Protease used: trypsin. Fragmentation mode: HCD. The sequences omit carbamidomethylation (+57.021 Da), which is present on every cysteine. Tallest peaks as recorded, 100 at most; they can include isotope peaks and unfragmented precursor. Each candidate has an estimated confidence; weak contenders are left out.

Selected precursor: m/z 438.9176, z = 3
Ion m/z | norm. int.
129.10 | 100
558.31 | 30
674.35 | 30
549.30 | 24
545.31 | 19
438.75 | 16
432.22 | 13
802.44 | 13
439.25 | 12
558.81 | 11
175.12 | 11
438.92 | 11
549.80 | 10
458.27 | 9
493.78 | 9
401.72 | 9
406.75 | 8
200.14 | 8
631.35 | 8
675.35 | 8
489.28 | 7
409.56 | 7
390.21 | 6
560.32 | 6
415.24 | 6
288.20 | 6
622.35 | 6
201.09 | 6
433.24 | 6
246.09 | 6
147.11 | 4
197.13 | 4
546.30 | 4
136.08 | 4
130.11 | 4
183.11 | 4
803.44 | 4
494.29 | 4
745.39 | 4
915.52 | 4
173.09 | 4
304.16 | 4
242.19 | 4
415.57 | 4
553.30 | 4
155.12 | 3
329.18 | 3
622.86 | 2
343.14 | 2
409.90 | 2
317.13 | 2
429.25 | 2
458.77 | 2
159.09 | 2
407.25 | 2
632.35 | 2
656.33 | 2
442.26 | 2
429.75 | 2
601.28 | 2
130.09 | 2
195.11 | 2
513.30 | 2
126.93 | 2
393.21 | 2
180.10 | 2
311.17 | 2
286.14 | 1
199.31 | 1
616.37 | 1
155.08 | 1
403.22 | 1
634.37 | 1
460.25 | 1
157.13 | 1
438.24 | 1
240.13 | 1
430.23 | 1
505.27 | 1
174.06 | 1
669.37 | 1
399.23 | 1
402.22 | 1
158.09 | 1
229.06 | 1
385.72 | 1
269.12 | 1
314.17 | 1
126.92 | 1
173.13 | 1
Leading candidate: AKEALKEIQER
Confidence: 99%
Modified residues: none
Error: +0.5 ppm
Explained intensity: 53%
Order not fixed by the main ion series: none
Assigned peaks:
y1-17 158.09
internal EA-28 173.09
y1 175.12
b2-17 183.11
b2 200.14
internal EA 201.09
internal LK 242.19
y2 304.16
b3-18 311.17
internal EAL 314.17
b3 329.18
b7^2+ 385.72
y6-17^2+ 393.21
y6^2+ 401.72
y6^2+ M+1 402.22
y3 432.22
precursor-17^3+ 433.24
precursor^3+ 438.92
precursor^3+ M+1 439.25
b8^2+ 442.26
y7^2+ 458.27
y7^2+ M+1 458.77
y8^2+ 493.78
y8^2+ M+1 494.29
b5 513.30
y4 545.31
y4 M+1 546.30
y9-18^2+ 549.30
y9-18^2+ M+1 549.80
y9^2+ 558.31
y9^2+ M+1 558.81
y10^2+ 622.35
y5-18 656.33
y5 674.35
y5 M+1 675.35
y6 802.44
y7 915.52